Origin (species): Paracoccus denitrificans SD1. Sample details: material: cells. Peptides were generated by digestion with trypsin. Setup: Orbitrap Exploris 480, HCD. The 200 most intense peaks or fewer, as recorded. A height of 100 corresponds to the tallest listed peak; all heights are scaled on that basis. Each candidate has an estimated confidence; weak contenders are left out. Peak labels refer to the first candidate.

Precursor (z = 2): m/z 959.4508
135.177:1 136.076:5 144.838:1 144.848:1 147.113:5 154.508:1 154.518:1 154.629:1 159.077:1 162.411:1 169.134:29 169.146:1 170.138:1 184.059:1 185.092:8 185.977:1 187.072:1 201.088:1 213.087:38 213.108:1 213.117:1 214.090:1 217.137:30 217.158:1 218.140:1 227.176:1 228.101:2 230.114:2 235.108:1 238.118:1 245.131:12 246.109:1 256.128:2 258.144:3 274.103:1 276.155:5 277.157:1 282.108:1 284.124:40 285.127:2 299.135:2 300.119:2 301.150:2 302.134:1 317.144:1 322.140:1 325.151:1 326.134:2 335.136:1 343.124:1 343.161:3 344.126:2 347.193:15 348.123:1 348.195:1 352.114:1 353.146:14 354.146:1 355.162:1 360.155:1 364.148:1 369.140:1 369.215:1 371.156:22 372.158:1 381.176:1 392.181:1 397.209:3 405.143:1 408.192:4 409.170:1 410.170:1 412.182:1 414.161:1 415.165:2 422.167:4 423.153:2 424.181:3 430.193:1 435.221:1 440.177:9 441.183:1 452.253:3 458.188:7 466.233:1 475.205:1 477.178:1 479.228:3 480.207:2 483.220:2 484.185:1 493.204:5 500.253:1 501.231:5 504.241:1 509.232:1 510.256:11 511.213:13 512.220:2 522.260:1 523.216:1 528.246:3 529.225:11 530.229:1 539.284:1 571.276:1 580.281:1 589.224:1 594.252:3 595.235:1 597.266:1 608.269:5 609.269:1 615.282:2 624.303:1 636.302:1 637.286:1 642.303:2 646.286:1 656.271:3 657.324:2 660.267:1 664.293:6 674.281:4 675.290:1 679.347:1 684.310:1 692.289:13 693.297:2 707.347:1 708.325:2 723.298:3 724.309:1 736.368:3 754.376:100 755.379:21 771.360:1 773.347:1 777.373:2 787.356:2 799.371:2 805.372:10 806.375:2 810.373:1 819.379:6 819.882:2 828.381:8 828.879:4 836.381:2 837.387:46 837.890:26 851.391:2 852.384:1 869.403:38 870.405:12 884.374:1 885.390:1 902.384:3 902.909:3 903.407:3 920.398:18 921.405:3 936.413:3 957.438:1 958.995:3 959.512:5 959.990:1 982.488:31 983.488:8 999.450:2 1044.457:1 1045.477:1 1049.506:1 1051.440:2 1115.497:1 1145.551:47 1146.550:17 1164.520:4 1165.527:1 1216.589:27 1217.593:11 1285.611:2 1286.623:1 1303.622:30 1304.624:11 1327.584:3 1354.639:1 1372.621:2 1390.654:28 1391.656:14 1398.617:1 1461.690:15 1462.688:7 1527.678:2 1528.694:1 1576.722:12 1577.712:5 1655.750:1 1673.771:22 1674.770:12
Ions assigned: 147.113 y1 +K, 276.155 y2 +E, 347.193 y3 +A, 510.256 y4 +Y, 657.324 y5 +F, 754.376 y6 +P, 869.403 y7 +D, 982.488 y8 +I, 1145.551 y9 +Y, 1216.589 y10 +A, 1303.622 y11 +S, 1390.654 y12 +S, 1461.690 y13 +A, 1576.722 y14 +D, 1673.771 y15 +P, 837.387 y15^2, 902.909 y16^2 +M, 245.131 b2 +LM, 528.246 b5 +PDA, 615.282 b6 +S, 773.347 b8 +SA, 936.413 b9 +Y, 1049.506 b10 +I, 1164.520 b11 +D, 258.144 y2-H2O, 736.368 y6-H2O, 851.391 y7-H2O, 1285.611 y11-H2O, 1655.750 y15-H2O, 828.381 y15-H2O^2, 597.266 b6-H2O, 217.137 a2, 500.253 a5, 159.077 AS internal, 185.092 PD-CO internal, 187.072 DA internal, 201.088 AE internal, 213.087 PD internal, 235.108 AY internal, 246.109 ASS internal, 274.103 DAS internal, 277.157 YI internal, 284.124 PDA internal, 317.144 ASSA internal, 322.140 SAY internal, 344.126 MPD internal, 360.155 DPF internal, 364.148 YAE internal, 371.156 PDAS internal, 392.181 YID internal, 408.192 PFY internal, 409.170 SSAY internal, 415.165 MPDA internal, 435.221 SAYI internal, 458.188 PDASS internal, 479.228 PFYA internal, 523.216 DPFY internal, 529.225 PDASSA internal, 608.269 PFYAE internal, 136.076 imm Y, 214.090 PD internal+i, 218.140 a2+i, 285.127 PDA internal+i, 348.195 y3+i, 372.158 PDAS internal+i, 410.170 SSAY internal+i, 530.229 PDASSA internal+i, 609.269 PFYAE internal+i, 755.379 y6+i, 828.879 y15-H2O^2+i, 837.890 y15^2+i, 870.405 y7+i, 903.407 y16^2+i, 983.488 y8+i, 1146.550 y9+i, 1165.527 b11+i, 1217.593 y10+i, 1286.623 y11-H2O+i, 1304.624 y11+i, 1391.656 y12+i, 1462.688 y13+i, 1577.712 y14+i, 1674.770 y15+i
Leading candidate: LMPDASSAYIDPFYAEK
Est. probability: 99%
Lower-ranked matches: -
Monoisotopic mass: 1916.8866 Da | Error: +0.2 ppm | Explained intensity: 75% | From protein: Glutamine synthetase (Pden_4462, A1BAI2) | Taxon: Paracoccus denitrificans